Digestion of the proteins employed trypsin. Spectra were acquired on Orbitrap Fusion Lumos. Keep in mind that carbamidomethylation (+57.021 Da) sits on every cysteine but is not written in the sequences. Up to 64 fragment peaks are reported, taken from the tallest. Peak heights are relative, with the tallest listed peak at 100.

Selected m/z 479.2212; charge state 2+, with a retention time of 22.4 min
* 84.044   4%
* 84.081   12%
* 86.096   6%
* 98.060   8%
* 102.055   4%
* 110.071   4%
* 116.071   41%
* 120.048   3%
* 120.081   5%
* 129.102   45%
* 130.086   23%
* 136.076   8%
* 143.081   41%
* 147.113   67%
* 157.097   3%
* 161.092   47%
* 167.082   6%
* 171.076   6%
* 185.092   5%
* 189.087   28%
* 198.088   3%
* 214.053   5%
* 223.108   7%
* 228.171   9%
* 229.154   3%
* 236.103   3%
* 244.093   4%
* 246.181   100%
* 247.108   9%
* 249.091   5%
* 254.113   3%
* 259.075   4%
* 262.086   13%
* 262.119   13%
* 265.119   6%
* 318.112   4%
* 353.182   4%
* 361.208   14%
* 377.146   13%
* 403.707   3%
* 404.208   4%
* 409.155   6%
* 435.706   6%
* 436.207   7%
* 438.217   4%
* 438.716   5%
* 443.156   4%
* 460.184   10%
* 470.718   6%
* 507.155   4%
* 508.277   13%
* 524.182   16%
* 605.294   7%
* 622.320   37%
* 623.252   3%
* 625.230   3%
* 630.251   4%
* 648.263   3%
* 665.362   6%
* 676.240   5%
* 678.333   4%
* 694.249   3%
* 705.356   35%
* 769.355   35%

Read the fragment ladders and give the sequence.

The neutral mass calculated from the precursor m/z 479.2212 and charge 2+ is 956.428 Da.

y fragments, read from the C-terminus, starting with one water and one proton (19.018):
y1 147.113: +128.095 = K
y2 246.181: +99.068 = V
y3 361.208: +115.027 = D
y4 508.277: +147.069 = F
y5 622.320: +114.043 = N
y6 769.355: +147.035 = M(+15.99)
Beyond the last y ion, up to the whole peptide (MH+): 188.08 = a gap, perhaps G + M, or S + T

Sequence with mass gaps: [188.08 Da]M(ox)NFDVK.

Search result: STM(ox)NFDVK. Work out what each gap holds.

Gap 188.08 -> ST (188.080)
Calculated mass 956.427 Da; observed 956.428 Da.

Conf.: 99%
Peak identities: y2 at 246.181, y1 at 147.113, a2 at 161.092, y1-H2O at 129.102, y5 at 622.320, y6 at 769.355, y6-CH4SO at 705.356, b2 at 189.087, y1-NH3 at 130.086, int(M(ox)NFD) at 524.182, y3 at 361.208, y4 at 508.277, int(NFD) at 377.146, int(M(ox)N) at 262.086, int(NF) at 262.119, imm K-NH3 at 84.081, y2-H2O at 228.171, y5-NH3 at 605.294, int(M(ox)NF) at 409.155, y7(2+) at 435.706, b2-H2O at 171.076, int(TM(ox)) at 249.091, imm F at 120.081, b3-H2O at 318.112, b6-H2O at 694.249, y2-NH3 at 229.154, y7-CH4SO(2+) at 403.707, b6-CH4SO at 648.263